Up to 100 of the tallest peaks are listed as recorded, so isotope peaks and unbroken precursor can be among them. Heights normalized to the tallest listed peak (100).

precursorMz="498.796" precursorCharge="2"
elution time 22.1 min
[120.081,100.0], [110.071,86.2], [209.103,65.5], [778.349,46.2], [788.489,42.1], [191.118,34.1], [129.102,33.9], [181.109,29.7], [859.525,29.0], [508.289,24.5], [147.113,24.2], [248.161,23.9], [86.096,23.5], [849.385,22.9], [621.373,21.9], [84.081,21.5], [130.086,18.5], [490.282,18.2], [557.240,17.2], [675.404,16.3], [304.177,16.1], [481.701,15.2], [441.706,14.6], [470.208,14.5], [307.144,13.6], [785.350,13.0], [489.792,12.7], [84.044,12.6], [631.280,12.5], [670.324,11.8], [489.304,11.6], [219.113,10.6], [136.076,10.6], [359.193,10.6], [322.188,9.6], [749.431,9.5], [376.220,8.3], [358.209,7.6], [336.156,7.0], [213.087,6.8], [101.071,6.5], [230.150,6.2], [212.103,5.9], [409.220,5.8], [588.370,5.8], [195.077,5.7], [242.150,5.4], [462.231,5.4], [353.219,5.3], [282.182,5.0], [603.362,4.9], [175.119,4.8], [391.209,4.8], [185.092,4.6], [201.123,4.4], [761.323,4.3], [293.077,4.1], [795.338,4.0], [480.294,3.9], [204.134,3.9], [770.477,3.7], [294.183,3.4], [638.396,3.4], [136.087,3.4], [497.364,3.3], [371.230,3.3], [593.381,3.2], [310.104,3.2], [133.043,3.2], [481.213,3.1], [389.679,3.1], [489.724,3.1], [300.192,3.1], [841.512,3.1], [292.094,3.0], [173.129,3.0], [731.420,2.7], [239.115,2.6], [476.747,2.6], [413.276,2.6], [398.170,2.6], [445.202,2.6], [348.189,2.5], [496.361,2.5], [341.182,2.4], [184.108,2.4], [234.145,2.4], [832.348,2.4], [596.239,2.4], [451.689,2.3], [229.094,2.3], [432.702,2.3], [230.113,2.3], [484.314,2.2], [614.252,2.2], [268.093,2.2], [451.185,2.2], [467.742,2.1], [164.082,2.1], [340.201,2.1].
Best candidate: HALSVLQTK
Estimated probability: 99%
Modified residues: none
Intensity explained: 58%
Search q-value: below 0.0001
From protein: AMP-activated protein kinase glycogen-binding domain-containing protein (KIW84_062022, A0A9D4W5Z8)
Protein positions: 486-494
Organism: Pisum sativum
Order not fixed by the main ion series: none
Annotation:
  110.071 Imm-H
  209.103 b2
  788.489 y7
  129.102 y1-H2O
  181.109 a2
  859.525 y8
  508.289 b5
  147.113 y1
  248.161 y2
  86.096 Imm-L/I
  621.373 b6
  84.081 Imm-K-NH3
  130.086 y1-NH3
  490.282 parent-NH3(2+)
  675.404 y6
  304.177 b3-H2O
  489.792 parent-H2O(2+)
  84.044 Imm-Q-NH3
  489.304 y4
  359.193 y3-NH3
  322.188 b3
  749.431 b7
  376.220 y3
  358.209 y3-H2O
  101.071 Imm-Q
  230.150 y2-H2O
  409.220 b4
  588.370 y5
  242.150 internal-LQ
  282.182 internal-LSV-H2O
  603.362 b6-H2O
  391.209 b4-H2O
  201.123 internal-LS
  480.294 a5
  770.477 y7-H2O
  371.230 internal-ALSV
  593.381 a6
  300.192 internal-LSV
  841.512 y8-H2O
  173.129 internal-LS-CO
  731.420 b7-H2O
  413.276 internal-LSVL
  230.113 internal-QT
Looks chimeric with: NPDLSYC(cam)K, charge 2, m/z 498.73; its peaks: b2 212.103, y2 307.144, y3 470.208, y4 557.240, y5 670.324, y6 785.350

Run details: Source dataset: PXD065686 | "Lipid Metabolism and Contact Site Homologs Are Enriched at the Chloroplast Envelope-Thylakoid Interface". The sample was sourced from Lathyrus oleraceus. Conditions of this sample: material: chloroplast membrane fraction; extract: sucrose gradient membrane fraction, in-gel tryptic digest. Protease for the digest: trypsin. The instrument in this experiment was Orbitrap Eclipse.